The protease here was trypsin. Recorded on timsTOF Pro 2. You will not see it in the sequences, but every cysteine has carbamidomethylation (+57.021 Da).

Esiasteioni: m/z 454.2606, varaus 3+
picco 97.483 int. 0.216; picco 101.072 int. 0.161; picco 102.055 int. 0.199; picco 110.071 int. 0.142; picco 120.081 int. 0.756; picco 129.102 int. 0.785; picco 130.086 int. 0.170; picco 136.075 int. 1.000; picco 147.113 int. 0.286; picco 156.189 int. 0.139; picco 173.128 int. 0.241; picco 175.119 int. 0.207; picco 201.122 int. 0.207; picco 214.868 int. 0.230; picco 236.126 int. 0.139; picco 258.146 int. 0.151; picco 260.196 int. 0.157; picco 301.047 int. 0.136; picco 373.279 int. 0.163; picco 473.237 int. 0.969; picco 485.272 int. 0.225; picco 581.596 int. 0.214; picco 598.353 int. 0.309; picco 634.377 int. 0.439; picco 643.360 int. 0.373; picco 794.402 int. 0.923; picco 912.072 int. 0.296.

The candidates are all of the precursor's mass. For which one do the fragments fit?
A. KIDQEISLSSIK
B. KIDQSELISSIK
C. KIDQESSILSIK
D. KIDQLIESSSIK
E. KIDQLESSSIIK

Candidate E. Series b and y, matched ions: 4 for A, 3 for B, 3 for C, 4 for D and 6 for E.

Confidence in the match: 99%
Annotation: 147.11: y1 | 260.20: y2 | 373.28: y3 | 634.38: y6 | 485.27: b4 | 598.35: b5 | 129.10: y1-H2O | 130.09: y1-NH3 | 101.07: Imm-Q | 102.06: Imm-E